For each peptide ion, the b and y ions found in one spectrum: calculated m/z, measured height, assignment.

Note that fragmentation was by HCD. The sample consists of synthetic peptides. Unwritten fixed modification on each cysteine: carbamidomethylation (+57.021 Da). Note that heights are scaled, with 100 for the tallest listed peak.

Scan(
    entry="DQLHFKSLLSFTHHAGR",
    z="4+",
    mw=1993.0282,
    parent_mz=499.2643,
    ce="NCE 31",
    mz=[175.119,220.622,232.140,244.093,257.138,289.151,303.178,339.675,342.514,413.209,428.719,440.236,456.725,485.261,494.236,500.941,513.267,546.627,569.809,577.295,584.322,585.319,613.325,641.304,677.373,678.343,750.907,769.399,825.411,912.443,1025.528],
    h=[13,46,11,53,4,24,39,18,3,16,6,58,100,5,16,12,83,55,27,32,51,5,48,17,14,27,19,18,9,19,4],
    ann=["y1","y4^2+","y2","b2","b6^3+","y5^2+","y3","y6^2+","y9^3+","y7^2+","b7^2+","y4","y8^2+","b8^2+","b4","y13^3+","y9^2+","y14^3+","y10^2+","y5","y15^3+","b10^2+","y11^2+","b5","y12^2+","y6","y13^2+","b6","y7","y8","y9"]
)

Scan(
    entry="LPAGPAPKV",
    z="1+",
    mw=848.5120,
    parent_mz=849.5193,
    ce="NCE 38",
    mz=[211.144,246.181,282.181,339.203,343.234,414.271,436.255,507.293,511.324,568.345,639.382,732.440,736.435],
    h=[17,23,11,24,100,9,6,24,16,32,10,5,38],
    ann=["b2","y2","b3","b4","y3","y4","b5","b6","y5","y6","y7","b8","y8"]
)

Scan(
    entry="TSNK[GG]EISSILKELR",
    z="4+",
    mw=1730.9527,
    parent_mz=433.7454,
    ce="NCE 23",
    mz=[189.087,273.138,288.203,315.862,329.716,337.659,353.557,386.258,394.201,417.246,429.774,473.290,477.284,515.298,529.832,544.309,545.268,545.341,594.353,658.425,674.310,715.422,858.541,945.573],
    h=[11,12,6,2,2,13,4,3,2,4,9,100,7,27,83,20,3,6,39,6,21,2,2,2],
    ann=["b2","b4^2+","y2","y8^3+","y5^2+","b5^2+","y9^3+","y6^2+","b6^2+","y3","y7^2+","y8^2+","y11^3+","y12^3+","y9^2+","y13^3+","b4","y4","y10^2+","y5","b5","y11^2+","y7","y8"]
)